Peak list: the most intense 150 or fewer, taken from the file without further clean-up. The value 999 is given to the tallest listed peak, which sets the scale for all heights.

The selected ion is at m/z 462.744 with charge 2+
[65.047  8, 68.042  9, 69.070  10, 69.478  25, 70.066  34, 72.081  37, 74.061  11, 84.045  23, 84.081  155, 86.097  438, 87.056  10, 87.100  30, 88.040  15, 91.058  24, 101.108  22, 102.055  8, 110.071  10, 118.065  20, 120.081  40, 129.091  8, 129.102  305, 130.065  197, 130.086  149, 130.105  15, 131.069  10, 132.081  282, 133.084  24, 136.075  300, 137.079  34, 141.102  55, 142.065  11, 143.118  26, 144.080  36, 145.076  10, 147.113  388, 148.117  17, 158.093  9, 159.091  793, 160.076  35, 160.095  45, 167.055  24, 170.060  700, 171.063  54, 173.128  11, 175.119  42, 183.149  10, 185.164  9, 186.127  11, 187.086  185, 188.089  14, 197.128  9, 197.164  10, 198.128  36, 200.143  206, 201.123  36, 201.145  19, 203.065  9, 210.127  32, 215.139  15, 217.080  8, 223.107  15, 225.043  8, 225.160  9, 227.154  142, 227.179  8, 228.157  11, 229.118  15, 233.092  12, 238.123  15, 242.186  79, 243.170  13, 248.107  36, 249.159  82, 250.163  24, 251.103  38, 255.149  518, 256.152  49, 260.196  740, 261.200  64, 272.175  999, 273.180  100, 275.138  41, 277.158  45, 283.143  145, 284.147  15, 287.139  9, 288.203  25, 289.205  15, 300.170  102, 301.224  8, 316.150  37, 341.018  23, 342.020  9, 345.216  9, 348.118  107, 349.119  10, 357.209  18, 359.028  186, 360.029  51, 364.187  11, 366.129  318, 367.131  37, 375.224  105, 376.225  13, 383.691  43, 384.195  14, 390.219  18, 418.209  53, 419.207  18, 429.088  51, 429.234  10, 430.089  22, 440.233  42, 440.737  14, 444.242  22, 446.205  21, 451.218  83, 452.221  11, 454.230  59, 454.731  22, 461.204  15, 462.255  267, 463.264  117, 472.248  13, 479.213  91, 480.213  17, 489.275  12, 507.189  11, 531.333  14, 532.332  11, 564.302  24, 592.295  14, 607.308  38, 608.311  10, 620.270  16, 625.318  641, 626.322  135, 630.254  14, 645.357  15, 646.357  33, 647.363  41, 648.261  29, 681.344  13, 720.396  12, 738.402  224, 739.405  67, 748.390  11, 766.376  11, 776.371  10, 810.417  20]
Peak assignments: y1 +K = 147.113, y2 +L = 260.196, y3 +D = 375.224, y5 +YS = 625.318, y6 +I = 738.402, b2 +WI = 300.170, y1-H2O = 129.102, y1-NH3 = 130.086, y2-H2O = 242.186, y2-NH3 = 243.170, y3-H2O = 357.209, y4-H2O = 444.242, y5-H2O = 607.308, y6-H2O = 720.396, a2 = 272.175, precursor-NH3²⁺ = 454.230, int DL-CO = 201.123, int SD = 203.065, int YS-CO = 223.107, int DL = 229.118, int YS-H2O = 233.092, int YS = 251.103, int SDL = 316.150, int YSD-H2O = 348.118, int IYS = 364.187, int YSD = 366.129, int IYSD = 479.213, immonium K-NH3 = 84.081, immonium L/I = 86.097, immonium D = 88.040, immonium K = 101.108, immonium Y = 136.075, immonium W = 159.091, immonium L/I+i = 87.100, y1-H2O+i = 130.105, immonium Y+i = 137.079, y1+i = 148.117, immonium W+i = 160.095, y2+i = 261.200, a2+i = 273.180, int YSD-H2O+i = 349.119, int YSD+i = 367.131, y3+i = 376.225, precursor-NH3²⁺+i = 454.731, int IYSD+i = 480.213, y5-H2O+i = 608.311, y5+i = 626.322, y6+i = 739.405
Peptide call: WIYSDLK - 0.99
PTMs: none
Chemical formula: C45H65N9O12
Monoisotopic mass: 923.4753 Da
Intensity explained: 58%
Cleavages seen: 5 of 6
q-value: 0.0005
Protein: Uncharacterized protein (PBR_0479, D8DZY2)
Position in protein: 162-168
Taxon: Segatella baroniae
Order not fixed by the main ion series: Y3-S4

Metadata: Organism of origin: Segatella baroniae B14. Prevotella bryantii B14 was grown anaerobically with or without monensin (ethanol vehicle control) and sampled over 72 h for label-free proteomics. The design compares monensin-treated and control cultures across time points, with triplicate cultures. The sample: strain: B14; material: cells; medium: M2-B. Proteolysis was carried out with trypsin. Instrument used: Q Exactive HF. Fragmentation used: HCD.